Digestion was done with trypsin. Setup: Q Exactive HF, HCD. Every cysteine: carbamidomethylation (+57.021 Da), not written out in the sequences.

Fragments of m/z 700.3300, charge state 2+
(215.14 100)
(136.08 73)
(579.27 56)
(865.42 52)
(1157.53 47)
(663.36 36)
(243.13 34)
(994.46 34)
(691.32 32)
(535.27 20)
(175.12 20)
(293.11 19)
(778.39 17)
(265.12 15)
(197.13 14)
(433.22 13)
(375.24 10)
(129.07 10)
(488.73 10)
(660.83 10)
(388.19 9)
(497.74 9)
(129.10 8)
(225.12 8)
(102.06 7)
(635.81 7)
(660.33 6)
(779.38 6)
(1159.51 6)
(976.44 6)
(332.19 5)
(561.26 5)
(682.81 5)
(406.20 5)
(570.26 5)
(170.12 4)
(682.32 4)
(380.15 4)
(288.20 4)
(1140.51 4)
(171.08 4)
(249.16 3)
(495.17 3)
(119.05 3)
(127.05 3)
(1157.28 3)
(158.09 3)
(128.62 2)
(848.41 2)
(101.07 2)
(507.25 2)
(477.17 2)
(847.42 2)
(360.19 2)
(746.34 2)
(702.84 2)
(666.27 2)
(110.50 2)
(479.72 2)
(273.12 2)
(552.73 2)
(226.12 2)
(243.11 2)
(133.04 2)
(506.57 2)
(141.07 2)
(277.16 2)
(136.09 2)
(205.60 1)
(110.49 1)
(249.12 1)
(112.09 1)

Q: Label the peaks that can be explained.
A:
- y1, 175.12
- y2, 288.20
- y3, 375.24
- y4, 535.27
- y5, 663.36
- y5^2, 332.19
- y6, 778.39
- y7, 865.42
- y7^2, 433.22
- y8, 994.46
- y8^2, 497.74
- y9, 1157.53
- y9^2, 579.27
- y10^2, 635.81
- b2, 243.13
- b3, 406.20
- y1-NH3, 158.09
- y7-H2O, 847.42
- y8-H2O, 976.44
- y8-H2O^2, 488.73
- y9-NH3, 1140.51
- y9-H2O^2, 570.26
- b2-H2O, 225.12
- b3-H2O, 388.19
- a1, 102.06
- a2, 215.14
- prec-H2O^2, 691.32
- int. IY-CO, 249.16
- int. YE-CO, 265.12
- int. IY, 277.16
- int. YE, 293.11
- int. YES, 380.15
- int. YESD, 495.17
- imm R-NH3, 112.09
- imm C(cam), 133.04
- imm Y, 136.08

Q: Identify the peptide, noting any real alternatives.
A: EIYESDKCSIR 0.99

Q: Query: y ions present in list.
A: y1, y2, y3, y4, y5, y6, y7, y8, y9 and y10.